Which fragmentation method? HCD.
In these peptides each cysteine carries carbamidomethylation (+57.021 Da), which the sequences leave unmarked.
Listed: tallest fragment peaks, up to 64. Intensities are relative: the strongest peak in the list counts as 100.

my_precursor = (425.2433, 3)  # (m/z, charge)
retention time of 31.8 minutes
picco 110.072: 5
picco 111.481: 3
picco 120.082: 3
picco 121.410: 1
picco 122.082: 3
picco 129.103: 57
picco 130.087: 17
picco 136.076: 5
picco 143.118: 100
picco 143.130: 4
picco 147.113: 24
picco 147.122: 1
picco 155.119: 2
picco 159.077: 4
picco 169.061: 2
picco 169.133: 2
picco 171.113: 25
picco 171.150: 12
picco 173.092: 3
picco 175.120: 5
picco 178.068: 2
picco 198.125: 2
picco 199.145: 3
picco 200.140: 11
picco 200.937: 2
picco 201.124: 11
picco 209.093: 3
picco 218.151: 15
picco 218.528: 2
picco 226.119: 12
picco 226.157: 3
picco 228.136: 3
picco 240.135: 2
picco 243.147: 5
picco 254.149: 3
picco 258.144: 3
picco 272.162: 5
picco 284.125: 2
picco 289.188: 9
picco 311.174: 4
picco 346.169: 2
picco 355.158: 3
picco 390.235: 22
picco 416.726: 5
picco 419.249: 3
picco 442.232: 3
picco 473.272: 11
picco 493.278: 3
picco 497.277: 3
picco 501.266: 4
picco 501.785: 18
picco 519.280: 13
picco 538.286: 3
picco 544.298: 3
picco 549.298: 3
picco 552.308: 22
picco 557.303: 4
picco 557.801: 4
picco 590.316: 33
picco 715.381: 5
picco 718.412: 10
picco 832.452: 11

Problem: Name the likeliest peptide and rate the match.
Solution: GLTGLNKAETAAK (very high)

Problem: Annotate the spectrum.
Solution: y1 +K = 147.113, y2 +A = 218.151, y3 +A = 289.188, y4 +T = 390.235, y5 +E = 519.280, y6 +A = 590.316, y7 +K = 718.412, y8 +N = 832.452, y8^2 = 416.726, y9^2 +L = 473.272, y10^2 +G = 501.785, y11^2 +T = 552.308, b2 +GL = 171.113, b3 +T = 272.162, y1-18 = 129.103, y1-17 = 130.087, y2-18 = 200.140, y2-17 = 201.124, y5-18 = 501.266, b3-18 = 254.149, b4-18 = 311.174, a2 = 143.118, internal TG = 159.077, internal TA = 173.092, internal LN = 228.136, internal NK = 243.147

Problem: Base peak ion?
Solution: The peak at m/z 143.118 is a2: the first 2 residues (GL), charge 1+, minus CO.

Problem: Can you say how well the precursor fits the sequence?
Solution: Calculation gives m/z 425.2419, hence an error of +3.4 ppm.

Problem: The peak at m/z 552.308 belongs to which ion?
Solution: The annotation at m/z 552.308 is y11^2, which stands for the last 11 residues (TGLNKAETAAK), charge 2+.